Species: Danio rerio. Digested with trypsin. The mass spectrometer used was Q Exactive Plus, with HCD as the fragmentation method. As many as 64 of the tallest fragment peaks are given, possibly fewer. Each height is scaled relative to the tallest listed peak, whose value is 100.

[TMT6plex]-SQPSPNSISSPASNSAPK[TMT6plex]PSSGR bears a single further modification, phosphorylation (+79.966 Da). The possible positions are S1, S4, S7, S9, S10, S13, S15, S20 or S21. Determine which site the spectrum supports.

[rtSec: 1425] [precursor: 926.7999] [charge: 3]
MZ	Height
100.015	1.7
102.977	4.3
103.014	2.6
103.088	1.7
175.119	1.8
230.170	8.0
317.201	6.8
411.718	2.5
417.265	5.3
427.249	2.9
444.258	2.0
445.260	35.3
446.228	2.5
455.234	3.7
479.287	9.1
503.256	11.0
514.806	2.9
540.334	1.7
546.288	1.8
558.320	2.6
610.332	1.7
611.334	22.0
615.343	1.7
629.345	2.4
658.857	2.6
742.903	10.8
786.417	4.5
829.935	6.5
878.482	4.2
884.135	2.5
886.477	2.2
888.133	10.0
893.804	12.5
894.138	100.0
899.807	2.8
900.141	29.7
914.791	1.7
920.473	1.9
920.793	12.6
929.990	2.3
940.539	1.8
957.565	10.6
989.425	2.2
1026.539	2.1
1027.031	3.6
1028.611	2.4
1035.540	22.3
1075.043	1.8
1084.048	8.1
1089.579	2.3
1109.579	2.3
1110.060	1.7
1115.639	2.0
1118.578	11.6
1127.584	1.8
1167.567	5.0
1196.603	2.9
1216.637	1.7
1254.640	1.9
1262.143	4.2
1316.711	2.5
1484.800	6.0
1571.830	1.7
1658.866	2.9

ion(s): b1 at 317.201, b2 at 445.260 and y21^2 at 1167.567 | fits: S4 | does not fit: S1. There is a fit between y17^2 at 929.990 and y19^2 at 1035.540 and S4, and none between y17^2 at 929.990 and y19^2 at 1035.540 and S7. Judged by y15^2 at 829.935, y19^2 at 1035.540 and y15 at 1658.866, the fit is to S4 and not to S9. [TMT6plex]-SQPS[Phospho]PNSISSPASNSAPK[TMT6plex]PSSGR, with S4 as the site.

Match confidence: very strong
Peaks accounted for:
m/z 175.119: y1 +R
m/z 503.256: y5
m/z 957.565: y7 +PK[TMT6plex]
m/z 479.287: y7^2
m/z 1028.611: y8 +A
m/z 514.806: y8^2
m/z 1115.639: y9 +S
m/z 558.320: y9^2
m/z 615.343: y10^2 +N
m/z 1316.711: y11 +S
m/z 658.857: y11^2
m/z 1484.800: y13 +PA
m/z 742.903: y13^2
m/z 1571.830: y14 +S
m/z 786.417: y14^2
m/z 1658.866: y15 +S
m/z 829.935: y15^2
m/z 886.477: y16^2 +I
m/z 929.990: y17^2 +S
m/z 1035.540: y19^2 +PN
m/z 1167.567: y21^2 +PS[Phospho]
m/z 317.201: b1 +[TMT6plex]-S
m/z 445.260: b2 +Q
m/z 940.539: y7-NH3
m/z 1026.539: y19-H2O^2
m/z 1027.031: y19-NH3^2
m/z 1118.578: y21-H3PO4^2
m/z 427.249: b2-H2O
m/z 611.334: b4-H3PO4
m/z 989.425: b7-H2O
m/z 1109.579: b9-H3PO4
m/z 1196.603: b10-H3PO4
m/z 1089.579: b18-H3PO4^2
m/z 417.265: a2
m/z 894.138: precursor-H3PO4^3
m/z 920.793: precursor-H2O^3
m/z 230.170: intact tag